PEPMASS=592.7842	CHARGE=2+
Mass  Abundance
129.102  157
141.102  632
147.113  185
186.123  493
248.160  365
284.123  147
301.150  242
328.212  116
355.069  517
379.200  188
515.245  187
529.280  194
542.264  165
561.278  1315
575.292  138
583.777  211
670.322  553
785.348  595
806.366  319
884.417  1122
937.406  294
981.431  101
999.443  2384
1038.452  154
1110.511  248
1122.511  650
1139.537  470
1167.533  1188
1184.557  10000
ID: [Carbamidomethyl]-KDVDGAYMTK 0.55; or K[Carbamidomethyl]DVDGAYMTK 0.35
Positional isomers that this scan does not fully resolve.
Source protein: Keratin, type II cytoskeletal 1 (KRT1, P04264) | Protein's organism: Homo sapiens
Fragment matches (best match): precursor (1184.557) | y9 (999.443) | y8 (884.417) | y7 (785.348) | y6 (670.322) | b1 (186.123) | y2 (248.160) | b7 (806.366) | b8 (937.406) | b2 (301.150) | precursor-H2O++ (583.777) | y3 (379.200) | b4 (515.245) | y1 (147.113) | y4 (542.264) | y1-H2O (129.102) | b9 (1038.452) | b2-NH3 (284.123) | y9-H2O (981.431)

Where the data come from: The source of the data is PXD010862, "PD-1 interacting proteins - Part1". Sample: Mus musculus. Conditions of this sample: material: CD4+ effector T cells; extract: Strep-Tactin affinity purification of PD-1 complexes. Digested with trypsin. The instrument used was Orbitrap Fusion Lumos. Charge deconvolution was applied to those fragments whose charge was readable.